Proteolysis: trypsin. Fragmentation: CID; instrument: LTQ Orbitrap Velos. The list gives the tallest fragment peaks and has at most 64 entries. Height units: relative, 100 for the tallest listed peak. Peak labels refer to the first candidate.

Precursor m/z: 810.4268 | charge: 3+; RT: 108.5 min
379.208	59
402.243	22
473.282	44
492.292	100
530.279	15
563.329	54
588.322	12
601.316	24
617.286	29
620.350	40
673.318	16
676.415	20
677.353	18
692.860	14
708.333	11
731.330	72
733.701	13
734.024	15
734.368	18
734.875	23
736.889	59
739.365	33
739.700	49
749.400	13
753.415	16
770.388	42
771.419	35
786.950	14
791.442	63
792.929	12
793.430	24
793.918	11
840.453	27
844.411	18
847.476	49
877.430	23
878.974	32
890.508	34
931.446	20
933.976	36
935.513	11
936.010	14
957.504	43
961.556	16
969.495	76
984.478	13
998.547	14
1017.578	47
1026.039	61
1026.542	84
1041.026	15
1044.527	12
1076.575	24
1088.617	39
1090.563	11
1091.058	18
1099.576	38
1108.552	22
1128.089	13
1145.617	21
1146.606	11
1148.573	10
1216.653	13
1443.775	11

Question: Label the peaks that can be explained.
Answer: {"y3+ +FGR": 379.208, "y4+ +L": 492.292, "y5+ +A": 563.329, "y6+ +I": 676.415, "y7+ +D": 791.442, "y8+ +V": 890.508, "y9+ +A": 961.556, "y10+ +D": 1076.575, "y14++": 736.889, "y17++ +GKV": 878.974, "y18++ +I": 935.513, "b6+": 673.318, "b9+ +GKV": 957.504, "b13++": 677.353, "b14++ +D": 734.875, "b15++ +A": 770.388, "b17++ +VD": 877.430, "b18++ +I": 933.976, "b19++ +A": 969.495, "b20++ +L": 1026.039, "b21++ +F": 1099.576, "b22++ +G": 1128.089, "y10-NH3++": 530.279, "b21-H2O++": 1090.563, "b21-NH3++": 1091.058, "y18++ isotope": 936.010, "b20++ isotope": 1026.542}

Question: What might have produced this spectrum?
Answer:
1. EIADMIGKVPEGIDAVDIALFGR (prob. 99%)

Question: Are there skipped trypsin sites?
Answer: The enzyme failed to cut after K8, giving a count of 1.

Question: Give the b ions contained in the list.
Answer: b6, b9, b13, b14, b15, b17, b18, b19, b20, b21 and b22.

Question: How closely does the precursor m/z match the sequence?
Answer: The theoretical value, m/z 810.4297, yields a relative error of -3.5 ppm.